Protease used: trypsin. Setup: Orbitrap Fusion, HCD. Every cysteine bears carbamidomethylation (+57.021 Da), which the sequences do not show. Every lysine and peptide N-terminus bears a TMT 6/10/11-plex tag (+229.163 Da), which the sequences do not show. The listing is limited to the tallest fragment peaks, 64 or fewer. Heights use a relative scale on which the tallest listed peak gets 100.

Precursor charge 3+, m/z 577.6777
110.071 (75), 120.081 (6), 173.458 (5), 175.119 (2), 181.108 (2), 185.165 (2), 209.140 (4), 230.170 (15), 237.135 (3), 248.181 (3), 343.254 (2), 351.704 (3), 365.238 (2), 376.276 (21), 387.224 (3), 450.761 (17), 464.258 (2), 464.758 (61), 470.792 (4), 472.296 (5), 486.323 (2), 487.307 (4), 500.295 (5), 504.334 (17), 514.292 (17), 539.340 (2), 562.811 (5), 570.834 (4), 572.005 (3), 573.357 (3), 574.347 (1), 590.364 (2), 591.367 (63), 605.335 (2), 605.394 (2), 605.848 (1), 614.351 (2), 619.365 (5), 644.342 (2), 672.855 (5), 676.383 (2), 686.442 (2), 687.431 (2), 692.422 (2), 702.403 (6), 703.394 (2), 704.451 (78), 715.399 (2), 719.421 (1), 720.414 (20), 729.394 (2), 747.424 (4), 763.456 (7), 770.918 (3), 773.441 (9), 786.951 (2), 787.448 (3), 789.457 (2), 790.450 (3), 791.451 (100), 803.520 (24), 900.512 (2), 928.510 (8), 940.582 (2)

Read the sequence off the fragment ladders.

The precursor at m/z 577.6777, charge 3+, has a neutral mass of 1730.011 Da.

y-ion series, C-terminus onward, starting at 19.018 (water plus a proton):
y1 376.276: +357.258 = K(+229.16)
y2 504.334: +128.058 = Q
y3 591.367: +87.033 = S
y4 704.451: +113.084 = L/I
y5 803.520: +99.069 = V
y6 940.582: +137.062 = H
From the end of the y ladder to the whole peptide (MH+): 790.44 = an unread stretch

b series, reading in from the N-terminus, initial value a proton (1.007):
b1 343.254: +342.247 = L/I with the terminal +229.16
b2 472.296: +129.042 = E
b3 619.365: +147.069 = F
b4 720.414: +101.049 = T
b5 791.451: +71.037 = A
b6 928.510: +137.059 = H

The match is the peptide LEFTAHVLSQK. Its calculated mass is 1730.013 Da. Note that the steps do not separate L from I.

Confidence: secure
Peak identities: y1 (376.276), y2 (504.334), y3 (591.367), y4 (704.451), y5 (803.520), y6 (940.582), y6++ (470.792), b1 (343.254), b2 (472.296), b3 (619.365), b4 (720.414), b5 (791.451), b6 (928.510), b6++ (464.758), b7++ (514.292), b8++ (570.834), b9++ (614.351), y2-H2O (486.323), y2-NH3 (487.307), y3-H2O (573.357), y4-H2O (686.442), y4-NH3 (687.431), b4-H2O (702.403), b5-H2O (773.441), a4 (692.422), a5 (763.456), a6 (900.512), p-NH3+++ (572.005), internal HV-CO (209.140), internal HV (237.135), imm H (110.071), imm F (120.081), cleaved tag (230.170)